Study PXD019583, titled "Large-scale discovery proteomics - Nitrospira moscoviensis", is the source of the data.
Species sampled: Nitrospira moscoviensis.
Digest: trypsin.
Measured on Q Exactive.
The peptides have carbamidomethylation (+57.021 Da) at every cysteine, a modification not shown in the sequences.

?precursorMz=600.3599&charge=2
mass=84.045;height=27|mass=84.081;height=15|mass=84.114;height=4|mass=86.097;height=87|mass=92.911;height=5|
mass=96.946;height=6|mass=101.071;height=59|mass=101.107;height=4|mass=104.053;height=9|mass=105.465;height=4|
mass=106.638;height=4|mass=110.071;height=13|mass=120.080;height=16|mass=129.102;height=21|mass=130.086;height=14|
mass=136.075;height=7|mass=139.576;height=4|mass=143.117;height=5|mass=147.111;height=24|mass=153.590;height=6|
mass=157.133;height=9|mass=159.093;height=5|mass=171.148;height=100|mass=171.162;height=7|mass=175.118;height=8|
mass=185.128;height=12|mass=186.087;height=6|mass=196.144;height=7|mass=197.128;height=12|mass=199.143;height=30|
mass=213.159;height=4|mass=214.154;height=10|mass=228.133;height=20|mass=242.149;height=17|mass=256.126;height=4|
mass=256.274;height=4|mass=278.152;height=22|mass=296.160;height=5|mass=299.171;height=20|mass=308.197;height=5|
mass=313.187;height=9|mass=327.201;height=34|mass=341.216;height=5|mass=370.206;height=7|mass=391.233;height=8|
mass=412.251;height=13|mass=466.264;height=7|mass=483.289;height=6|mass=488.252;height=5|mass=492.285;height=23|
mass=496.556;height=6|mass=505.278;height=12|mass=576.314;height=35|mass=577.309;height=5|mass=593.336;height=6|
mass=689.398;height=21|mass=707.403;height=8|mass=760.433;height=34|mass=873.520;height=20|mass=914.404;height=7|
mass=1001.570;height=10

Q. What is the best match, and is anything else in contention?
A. VVQLALANLMK
Reliability: 99%

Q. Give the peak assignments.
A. 84.045 is immonium Q-NH3 | 84.081 is immonium K-NH3 | 86.097 is immonium L/I | 101.071 is immonium Q | 101.107 is immonium K | 104.053 is immonium M | 129.102 is y1-H2O | 130.086 is y1-NH3 | 147.111 is y1 | 157.133 is int LA-CO | 171.148 is a2 | 185.128 is int LA | 186.087 is int AN | 199.143 is b2 | 214.154 is int QL-CO | 228.133 is int VQ | 242.149 is int QL | 278.152 is y2 | 299.171 is int LAN | 313.187 is int QLA | 327.201 is b3 | 341.216 is int VQL | 370.206 is int ALAN | 391.233 is y3 | 412.251 is int VQLA | 488.252 is y4-NH3 | 505.278 is y4 | 576.314 is y5 | 689.398 is y6 | 760.433 is y7 | 873.520 is y8 | 1001.570 is y9

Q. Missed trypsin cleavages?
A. Zero.

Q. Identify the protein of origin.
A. Lipid A export ATP-binding/permease protein MsbA (msbA, A0A0K2GGG4), residues 513 to 523.

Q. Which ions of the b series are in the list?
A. b2 and b3.